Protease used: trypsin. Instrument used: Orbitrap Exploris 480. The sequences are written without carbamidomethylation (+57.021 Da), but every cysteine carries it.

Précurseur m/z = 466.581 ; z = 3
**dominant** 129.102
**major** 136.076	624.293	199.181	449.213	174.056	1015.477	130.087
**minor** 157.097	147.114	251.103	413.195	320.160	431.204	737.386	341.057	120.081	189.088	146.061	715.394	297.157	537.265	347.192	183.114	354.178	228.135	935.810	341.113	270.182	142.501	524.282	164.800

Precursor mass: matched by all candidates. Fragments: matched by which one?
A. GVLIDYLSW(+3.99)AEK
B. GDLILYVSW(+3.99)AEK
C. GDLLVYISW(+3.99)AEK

A. Ion types: b and y; matched: 8 for A, 4 for B and 5 for C.

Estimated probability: 90%
Fragment annotation: 129.102 a2 | 130.087 y1-NH3 | 136.076 immonium Y | 147.114 y1 | 157.097 b2 | 270.182 b3 | 347.192 y3 | 537.265 y4 | 624.293 y5 | 737.386 y6 | 1015.477 y8